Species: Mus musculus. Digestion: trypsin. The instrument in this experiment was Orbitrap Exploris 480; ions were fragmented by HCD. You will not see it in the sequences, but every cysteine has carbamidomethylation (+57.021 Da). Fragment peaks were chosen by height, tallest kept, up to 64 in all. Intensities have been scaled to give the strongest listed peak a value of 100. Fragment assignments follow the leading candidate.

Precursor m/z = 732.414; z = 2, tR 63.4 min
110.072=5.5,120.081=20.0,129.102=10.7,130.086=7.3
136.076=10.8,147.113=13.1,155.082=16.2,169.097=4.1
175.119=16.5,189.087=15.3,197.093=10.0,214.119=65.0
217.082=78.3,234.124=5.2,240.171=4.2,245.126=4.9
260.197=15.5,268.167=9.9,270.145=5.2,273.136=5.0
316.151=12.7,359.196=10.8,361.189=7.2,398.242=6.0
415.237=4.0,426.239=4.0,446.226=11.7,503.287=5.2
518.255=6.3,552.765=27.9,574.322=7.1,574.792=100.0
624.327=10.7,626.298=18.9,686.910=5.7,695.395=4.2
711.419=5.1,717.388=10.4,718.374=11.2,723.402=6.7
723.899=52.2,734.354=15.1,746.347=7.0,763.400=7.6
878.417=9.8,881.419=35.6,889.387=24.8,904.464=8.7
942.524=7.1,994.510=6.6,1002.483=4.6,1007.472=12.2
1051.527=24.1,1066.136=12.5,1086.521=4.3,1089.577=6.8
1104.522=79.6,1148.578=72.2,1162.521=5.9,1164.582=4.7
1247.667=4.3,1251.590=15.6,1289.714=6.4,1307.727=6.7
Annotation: 175.119 (y1 +R), 1307.727 (y11), 942.524 (b8), 1089.577 (b9 +F), 1289.714 (b11 +IS), 245.126 (y2-NH3), 723.402 (parent-H2O^2), 723.899 (parent-NH3^2), 120.081 (imm(F))
Candidates:
1) RLCLQSIAFISR | 90%
Molecular formula: C64H110N20O17S; Explained intensity: 12%; Bonds covered: 4 of 11; Source protein: Transmembrane protein 33 (Tmem33, Q9CR67); Protein positions: 230-241; Organism: Mus musculus; Measured neutral mass: 1462.813 Da; Order taken from the database: L2-A8, I10-S11
Another precursor seems to contribute: SEVPGIFCAGADLK/2 at m/z 732.36, with 147.113 (y1), 217.082 (b2), 260.197 (y2), 316.151 (b3), 503.287 (y5), 574.322 (y6), 734.354 (y7), 881.419 (y8), 994.510 (y9), 1051.527 (y10), 1148.578 (y11)